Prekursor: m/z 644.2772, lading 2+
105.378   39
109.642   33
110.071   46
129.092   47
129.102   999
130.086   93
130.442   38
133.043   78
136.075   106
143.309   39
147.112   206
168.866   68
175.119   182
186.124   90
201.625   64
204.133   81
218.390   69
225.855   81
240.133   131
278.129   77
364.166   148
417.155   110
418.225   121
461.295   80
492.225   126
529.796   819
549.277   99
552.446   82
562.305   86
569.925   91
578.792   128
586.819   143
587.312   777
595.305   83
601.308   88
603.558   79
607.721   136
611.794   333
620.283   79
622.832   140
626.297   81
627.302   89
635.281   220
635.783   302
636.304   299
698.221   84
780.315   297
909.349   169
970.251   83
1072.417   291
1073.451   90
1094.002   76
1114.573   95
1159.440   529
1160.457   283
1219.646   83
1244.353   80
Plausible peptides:
#1 KSYEC(cam)QQC(cam)GK (confidence 99%)
Chemical formula: C51H82N16O19S2
Calculated monoisotopic mass: 1286.5384 Da
Error: +1.2 ppm
Matched intensity: 41%
Measured neutral mass: 1286.540 Da
Fragment assignments: y1-18 129.10 | y9 1159.44 | p-18^2+ iso1 635.78 | y6 780.32 | y8 1072.42 | p-18^2+ 635.28 | y1 147.11 | y7 909.35 | y3 364.17 | y4 492.23 | int(C(cam)QQ) 417.16 | immonium Y 136.08 | y1-17 130.09 | y2-18 186.12 | y2 204.13 | y5 620.28 | immonium C(cam) 133.04

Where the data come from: Fragmented using HCD. These are synthetic peptides, not a digest.